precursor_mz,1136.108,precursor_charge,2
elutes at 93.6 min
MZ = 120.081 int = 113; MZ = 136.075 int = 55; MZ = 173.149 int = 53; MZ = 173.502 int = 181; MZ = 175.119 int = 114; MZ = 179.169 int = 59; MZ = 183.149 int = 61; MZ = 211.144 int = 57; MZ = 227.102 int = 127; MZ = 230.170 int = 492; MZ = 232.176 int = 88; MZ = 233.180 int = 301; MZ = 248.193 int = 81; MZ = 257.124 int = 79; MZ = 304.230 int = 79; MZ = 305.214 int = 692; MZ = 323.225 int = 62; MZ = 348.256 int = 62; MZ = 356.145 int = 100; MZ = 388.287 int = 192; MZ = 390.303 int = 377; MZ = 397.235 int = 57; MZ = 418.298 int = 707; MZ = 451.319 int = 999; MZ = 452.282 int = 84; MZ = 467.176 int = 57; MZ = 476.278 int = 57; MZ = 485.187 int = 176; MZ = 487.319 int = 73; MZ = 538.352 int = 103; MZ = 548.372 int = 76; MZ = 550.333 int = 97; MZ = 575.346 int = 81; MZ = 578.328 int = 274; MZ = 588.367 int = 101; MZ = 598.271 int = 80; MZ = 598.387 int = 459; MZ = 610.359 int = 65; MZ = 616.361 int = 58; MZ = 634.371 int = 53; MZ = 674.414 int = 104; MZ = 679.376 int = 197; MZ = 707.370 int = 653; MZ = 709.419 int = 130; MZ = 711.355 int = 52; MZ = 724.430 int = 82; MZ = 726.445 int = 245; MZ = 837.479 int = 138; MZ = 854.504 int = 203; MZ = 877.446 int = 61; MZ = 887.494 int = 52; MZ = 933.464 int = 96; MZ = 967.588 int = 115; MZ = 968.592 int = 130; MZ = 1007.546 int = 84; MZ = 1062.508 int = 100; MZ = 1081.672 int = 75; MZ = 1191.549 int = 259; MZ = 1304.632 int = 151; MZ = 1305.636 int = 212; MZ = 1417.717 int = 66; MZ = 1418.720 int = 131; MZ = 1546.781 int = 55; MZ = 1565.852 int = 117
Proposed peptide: [TMTpro]-LC[Carbamidomethyl]EPEEELLQQFK[TMTpro]
Certainty: almost certain
Molecular formula: C89[13C]14H165N19[15N]4O31S; Calculated monoisotopic mass: 2270.2114 Da; Share of listed intensity explained: 66%; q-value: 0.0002; Measured neutral mass: 2270.201 Da; Residues the ladder does not order: P4-E5
Fragment ions:
immonium F	120.081
internal EP	227.102
internal QQ	257.124
tag ion	305.214
internal EPE	356.145
a1	390.303
b1	418.298
y1	451.319
internal EPEE	485.187
a2	550.333
b2	578.328
internal PEEEL	598.271
y2	598.387
a3	679.376
b3	707.370
y3-NH3	709.419
internal PEEELL	711.355
y3	726.445
y4-NH3	837.479
y4	854.504
b5	933.464
y5	967.588
y5 iso1	968.592
b6	1062.508
b7	1191.549
b8	1304.632
b8 iso1	1305.636
b9	1417.717

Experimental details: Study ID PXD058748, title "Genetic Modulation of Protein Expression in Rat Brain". Sample origin: Rattus norvegicus. Digested with trypsin. Which instrument and fragmentation? Orbitrap Fusion and HCD.